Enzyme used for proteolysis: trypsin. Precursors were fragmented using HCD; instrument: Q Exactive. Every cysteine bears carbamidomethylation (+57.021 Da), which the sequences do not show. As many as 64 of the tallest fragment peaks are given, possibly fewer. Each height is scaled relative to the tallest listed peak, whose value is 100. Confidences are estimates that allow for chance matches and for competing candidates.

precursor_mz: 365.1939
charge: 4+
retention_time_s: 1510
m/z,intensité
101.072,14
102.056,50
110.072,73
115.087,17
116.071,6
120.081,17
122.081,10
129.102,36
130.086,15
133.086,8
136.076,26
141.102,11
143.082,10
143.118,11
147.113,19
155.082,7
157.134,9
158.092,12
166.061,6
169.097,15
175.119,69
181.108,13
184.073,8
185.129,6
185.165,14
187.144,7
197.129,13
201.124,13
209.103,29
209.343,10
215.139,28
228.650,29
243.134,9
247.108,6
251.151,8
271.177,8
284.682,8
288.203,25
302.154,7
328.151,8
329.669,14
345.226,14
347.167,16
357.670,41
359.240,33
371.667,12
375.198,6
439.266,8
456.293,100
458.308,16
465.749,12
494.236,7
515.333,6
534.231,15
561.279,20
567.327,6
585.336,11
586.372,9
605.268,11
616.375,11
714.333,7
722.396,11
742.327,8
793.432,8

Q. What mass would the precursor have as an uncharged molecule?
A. First m/z − 1.00728, then × 4: 1456.746 Da.

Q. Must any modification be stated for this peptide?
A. None.

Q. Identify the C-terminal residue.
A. That is arginine (R).

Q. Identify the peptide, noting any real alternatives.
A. LEGDIHAHEPAIR
Assignment confidence: 0.99
Other candidates: n/a

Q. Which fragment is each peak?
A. 175.119 -> y1 | 288.203 -> y2 | 359.240 -> y3 | 456.293 -> y4 | 228.650 -> y4(2+) | 585.336 -> y5 | 722.396 -> y6 | 793.432 -> y7 | 465.749 -> y8(2+) | 243.134 -> b2 | 158.092 -> y1-NH3 | 271.177 -> y2-NH3 | 439.266 -> y4-NH3 | 567.327 -> y5-H2O | 215.139 -> a2 | 141.102 -> int. PA-CO | 157.134 -> int. AI-CO | 169.097 -> int. PA | 181.108 -> int. HA-CO | 185.129 -> int. AI | 209.103 -> int. HA | 251.151 -> int. IH | 102.056 -> imm(E) | 110.072 -> imm(H)

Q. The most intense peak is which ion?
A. The m/z 456.293 peak is y4, meaning the last 4 residues (PAIR), charge 1+.